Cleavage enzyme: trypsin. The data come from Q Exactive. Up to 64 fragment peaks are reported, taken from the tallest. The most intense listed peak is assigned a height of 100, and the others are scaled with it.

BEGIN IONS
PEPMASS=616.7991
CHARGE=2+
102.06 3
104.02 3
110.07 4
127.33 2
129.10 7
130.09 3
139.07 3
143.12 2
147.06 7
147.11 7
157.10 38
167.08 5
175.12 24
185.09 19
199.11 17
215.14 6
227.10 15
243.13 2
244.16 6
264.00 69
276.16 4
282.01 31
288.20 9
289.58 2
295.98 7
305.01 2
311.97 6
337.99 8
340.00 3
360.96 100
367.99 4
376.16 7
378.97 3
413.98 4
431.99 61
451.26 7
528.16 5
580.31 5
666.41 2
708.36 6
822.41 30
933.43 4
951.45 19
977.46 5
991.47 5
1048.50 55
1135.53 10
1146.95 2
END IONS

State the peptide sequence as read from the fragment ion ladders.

For precursor m/z 616.7991 and charge 2+: neutral mass 1231.584 Da.

Stepping through the y ions from the C-terminus, beginning from water plus a proton (19.018):
y1 175.12: +156.10 = R
y2 288.20: +113.08 = L/I
y3 451.26: +163.06 = Y
y4 580.31: +129.05 = E
y5 708.36: +128.05 = Q
y6 822.41: +114.05 = N
y7 951.45: +129.04 = E
y8 1048.50: +97.05 = P
y9 1135.53: +87.03 = S
Subtracting the last y ion from MH+: 97.06 = P

PSPENQEYIR, calculated mass 1231.583 Da, is the peptide that was matched. The ladders do not distinguish L from I.

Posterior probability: 0.99
Matched peaks: y1 175.12, y2 288.20, y3 451.26, y4 580.31, y5 708.36, y6 822.41, y7 951.45, y8 1048.50, y9 1135.53, b2 185.09, y7-H2O 933.43, b2-H2O 167.08, a2 157.10, imm(E) 102.06